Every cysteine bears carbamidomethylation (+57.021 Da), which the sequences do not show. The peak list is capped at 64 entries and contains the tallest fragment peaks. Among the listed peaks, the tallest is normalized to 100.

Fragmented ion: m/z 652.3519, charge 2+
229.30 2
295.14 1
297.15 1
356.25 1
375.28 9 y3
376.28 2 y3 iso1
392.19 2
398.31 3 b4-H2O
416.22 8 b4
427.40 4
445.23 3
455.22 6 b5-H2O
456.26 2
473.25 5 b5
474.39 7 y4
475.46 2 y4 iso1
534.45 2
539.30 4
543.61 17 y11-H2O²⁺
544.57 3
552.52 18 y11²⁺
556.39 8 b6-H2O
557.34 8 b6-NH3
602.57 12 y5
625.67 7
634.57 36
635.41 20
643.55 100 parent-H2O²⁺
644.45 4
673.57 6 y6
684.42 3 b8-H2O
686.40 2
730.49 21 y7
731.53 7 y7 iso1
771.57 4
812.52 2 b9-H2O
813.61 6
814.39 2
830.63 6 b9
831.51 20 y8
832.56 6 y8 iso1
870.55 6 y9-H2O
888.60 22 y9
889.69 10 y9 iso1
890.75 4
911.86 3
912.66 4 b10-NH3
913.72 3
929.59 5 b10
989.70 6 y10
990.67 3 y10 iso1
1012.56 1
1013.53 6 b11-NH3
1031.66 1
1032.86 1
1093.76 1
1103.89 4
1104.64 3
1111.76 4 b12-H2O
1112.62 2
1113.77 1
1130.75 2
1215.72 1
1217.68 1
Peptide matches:
1. VTNTGTGAQVTVR (0.99)
Theoretical neutral mass: 1302.6892 Da | Explained intensity: 71% | Bond coverage: 9 of 12 | Source protein: Chitinase (POPTR_013G041700, A9PHF7) | Neutral mass: 1302.689 Da | Order not fixed by the main ion series: V1-T2, T11-R13

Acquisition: The biological source of the sample is Populus tremula x Populus alba. The study asks whether poplar LYM2 paralogs and PcLYM2-2 splice variants are made as proteins and bind chitin. Leaf protein extracts of soil-grown grey poplar were enriched on chitin magnetic beads, and the pull-downs were separated by SDS-PAGE, digested in-gel and analysed by LC-MS/MS; there is no control group. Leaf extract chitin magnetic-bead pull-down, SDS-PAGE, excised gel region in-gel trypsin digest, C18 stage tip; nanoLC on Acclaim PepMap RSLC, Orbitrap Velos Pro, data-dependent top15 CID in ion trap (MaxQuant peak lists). Sample conditions: strain: INRA 717-1B4; material: leaf; extract: chitin bead affinity pull-down, SDS-PAGE gel slice in-gel tryptic digest. Peptides were generated by digestion with trypsin. Spectra from LTQ Orbitrap Velos. Low-resolution MS/MS; allow 0.5 m/z on fragment masses.